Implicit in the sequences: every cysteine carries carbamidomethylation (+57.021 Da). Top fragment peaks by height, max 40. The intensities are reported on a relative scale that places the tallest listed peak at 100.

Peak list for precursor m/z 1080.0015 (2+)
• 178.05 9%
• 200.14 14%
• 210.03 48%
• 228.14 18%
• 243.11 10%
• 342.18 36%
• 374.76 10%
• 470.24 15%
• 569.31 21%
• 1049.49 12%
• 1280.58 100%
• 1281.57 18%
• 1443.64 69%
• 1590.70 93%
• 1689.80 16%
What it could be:
1. NINQVFYGSSGSESNDTALR, probability 90%
Modified residues: none; Calculated monoisotopic mass: 2157.9927 Da; Bond coverage: 7 of 19
What each peak is: 200.14 is a_2 | 228.14 is b_2 | 243.11 is NQ internal | 342.18 is b_3 | 470.24 is b_4 | 569.31 is b_5 | 1049.49 is y_10 | 1280.58 is y_13 | 1443.64 is y_14 | 1590.70 is y_15

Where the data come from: Proteins were cut into peptides with trypsin. The instrument used was Q Exactive.